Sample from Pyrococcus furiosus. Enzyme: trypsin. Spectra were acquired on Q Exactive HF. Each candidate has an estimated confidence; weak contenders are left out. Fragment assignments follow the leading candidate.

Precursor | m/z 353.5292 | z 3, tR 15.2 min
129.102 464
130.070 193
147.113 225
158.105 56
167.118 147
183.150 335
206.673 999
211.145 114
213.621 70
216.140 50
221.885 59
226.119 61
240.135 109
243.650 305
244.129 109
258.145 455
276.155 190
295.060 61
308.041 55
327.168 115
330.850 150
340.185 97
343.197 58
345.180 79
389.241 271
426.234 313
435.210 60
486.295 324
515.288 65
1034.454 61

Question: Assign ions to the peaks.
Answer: 129.102 = y1-H2O, 258.145 = y2-H2O, 183.150 = internal PI-CO, 486.295 = y4, 426.234 = b4-H2O, 243.650 = y4++, 389.241 = y3, 147.113 = y1, 130.070 = y2-NH3++, 276.155 = y2, 211.145 = internal PI, 244.129 = b2, 340.185 = internal EPI, 213.621 = b4-H2O++, 226.119 = b2-H2O, 343.197 = b3

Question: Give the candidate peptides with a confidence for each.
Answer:
1. KDVTEPIEK, probability 0.99

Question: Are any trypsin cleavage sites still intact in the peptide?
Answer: n = 1; after K1.

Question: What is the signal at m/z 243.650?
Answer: At m/z 243.650 the ion is y4++, which denotes the last 4 residues (PIEK), charge 2+.

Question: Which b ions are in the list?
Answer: b2 and b3.